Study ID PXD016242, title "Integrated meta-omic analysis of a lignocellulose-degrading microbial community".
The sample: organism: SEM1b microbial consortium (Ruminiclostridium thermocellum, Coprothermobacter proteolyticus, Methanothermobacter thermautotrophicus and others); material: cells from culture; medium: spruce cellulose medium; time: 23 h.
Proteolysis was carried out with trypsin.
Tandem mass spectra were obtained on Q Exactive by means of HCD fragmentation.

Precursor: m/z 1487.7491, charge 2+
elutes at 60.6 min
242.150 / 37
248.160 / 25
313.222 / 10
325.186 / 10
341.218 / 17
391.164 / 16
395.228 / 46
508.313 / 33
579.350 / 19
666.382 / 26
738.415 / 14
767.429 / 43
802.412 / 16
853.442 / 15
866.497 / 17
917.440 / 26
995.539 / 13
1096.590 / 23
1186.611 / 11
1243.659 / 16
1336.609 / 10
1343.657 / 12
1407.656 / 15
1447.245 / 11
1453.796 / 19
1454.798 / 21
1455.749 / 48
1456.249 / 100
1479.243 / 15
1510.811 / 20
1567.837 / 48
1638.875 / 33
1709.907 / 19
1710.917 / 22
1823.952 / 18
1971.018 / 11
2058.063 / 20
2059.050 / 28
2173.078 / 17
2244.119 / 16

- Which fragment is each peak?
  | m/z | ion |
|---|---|
| 248.160 | y2+ |
| 395.228 | y3+ |
| 508.313 | y4+ |
| 579.350 | y5+ |
| 666.382 | y6+ |
| 767.429 | y7+ |
| 866.497 | y8+ |
| 995.539 | y9+ |
| 1096.590 | y10+ |
| 1243.659 | y11+ |
| 1453.796 | y13+ |
| 1510.811 | y14+ |
| 1567.837 | y15+ |
| 1638.875 | y16+ |
| 1709.907 | y17+ |
| 1823.952 | y18+ |
| 1971.018 | y19+ |
| 2058.063 | y20+ |
| 2173.078 | y21+ |
| 2244.119 | y22+ |
| 1186.611 | y23++ |
| 242.150 | b3+ |
| 341.218 | b4+ |
| 802.412 | b8+ |
| 917.440 | b9+ |
| 1336.609 | b13+ |
| 1407.656 | b14+ |
| 738.415 | b8-CH4SO+ |
| 853.442 | b9-CH4SO+ |
| 1343.657 | b14-CH4SO+ |
| 313.222 | a4+ |
| 1455.749 | p-CH4SO++ |
| 1479.243 | p-NH3++ |
| 325.186 | internal GGPL |
| 391.164 | internal M[+15.9949]DK |
| 1454.798 | y13+ M+1 |
| 1456.249 | p-CH4SO++ M+1 |
| 1710.917 | y17+ M+1 |
| 2059.050 | y20+ M+1 |

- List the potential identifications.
  AVAVM[+15.9949]DKADSFNAAGGPLFTEVTSALFTK [99%]

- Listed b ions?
  b3, b4, b8, b9, b13 and b14.

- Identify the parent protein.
  Pyruvate flavodoxin/ferredoxin oxidoreductase domain protein (Cthe_2392, A3DI15, Acetivibrio thermocellus), residues 315 to 343.

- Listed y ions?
  y2, y3, y4, y5, y6, y7, y8, y9, y10, y11, y13, y14, y15, y16, y17, y18, y19, y20, y21, y22 and y23.

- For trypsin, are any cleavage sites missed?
  Yes, 1: after K7.